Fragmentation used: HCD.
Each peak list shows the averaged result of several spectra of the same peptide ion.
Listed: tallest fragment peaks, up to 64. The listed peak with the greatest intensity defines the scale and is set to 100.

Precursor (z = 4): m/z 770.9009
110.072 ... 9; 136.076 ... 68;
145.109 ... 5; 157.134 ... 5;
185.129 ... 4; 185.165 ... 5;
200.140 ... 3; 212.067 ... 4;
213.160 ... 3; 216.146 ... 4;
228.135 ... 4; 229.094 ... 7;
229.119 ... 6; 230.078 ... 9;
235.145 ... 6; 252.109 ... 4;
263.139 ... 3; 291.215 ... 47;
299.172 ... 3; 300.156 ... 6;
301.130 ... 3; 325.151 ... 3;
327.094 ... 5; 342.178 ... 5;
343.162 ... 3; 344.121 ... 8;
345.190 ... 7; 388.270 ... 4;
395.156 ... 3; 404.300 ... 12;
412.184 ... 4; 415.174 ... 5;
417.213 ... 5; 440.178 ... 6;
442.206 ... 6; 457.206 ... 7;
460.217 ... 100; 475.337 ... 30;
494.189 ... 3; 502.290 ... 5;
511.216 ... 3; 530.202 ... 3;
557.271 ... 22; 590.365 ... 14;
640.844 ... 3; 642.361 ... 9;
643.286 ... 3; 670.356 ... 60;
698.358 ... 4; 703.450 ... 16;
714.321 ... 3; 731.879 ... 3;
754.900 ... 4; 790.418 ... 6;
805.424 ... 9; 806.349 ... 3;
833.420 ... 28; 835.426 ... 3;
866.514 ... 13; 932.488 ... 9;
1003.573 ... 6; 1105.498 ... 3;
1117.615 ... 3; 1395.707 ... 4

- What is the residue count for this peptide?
  24 residues.

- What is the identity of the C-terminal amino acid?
  Lysine, K.

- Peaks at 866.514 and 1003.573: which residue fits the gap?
  Gap of 137.059 observed, consistent with residue mass 137.059 for histidine (H).

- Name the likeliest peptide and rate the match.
  (itraq4)-AEDPLYVLDNNLAIDYNHYLDAIK(itraq4)
How sure: high

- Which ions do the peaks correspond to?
  b3 460.217, Y immonium 136.076, b5 670.356, y1 291.215, y3 475.337, b6 833.420, b4 557.271, y5 703.450, y4 590.365, y6 866.514, y2 404.300, int DN 230.078, H immonium 110.072, a6 805.424, a5 642.361, b7 932.488, int DNN 344.121, int NN 229.094, int LDNN 457.206, b2 345.190, b3-H2O 442.206, int AID 300.156, y7 1003.573, y12^2+ 790.418, int YV-CO 235.145, int LD 229.119, int NNL 342.178, y7^2+ 502.290, tag ion 145.109, int VL-CO 185.165, int YNH 415.174, int LA-CO 157.134, y10^2+ 698.358, int NL 228.135, b1 216.146, int LA 185.129, y10 1395.707, y11^2+ 754.900, int NH 252.109, int HY 301.130, int NL-CO 200.140, y9^2+ 640.844, int LDN 343.162, int YV 263.139, int VL 213.160, int NLA 299.172, int DYNH 530.202, y8 1117.615

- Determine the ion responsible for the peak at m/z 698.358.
  m/z 698.358: y10^2+, the last 10 residues (DYNHYLDAIK), charge 2+.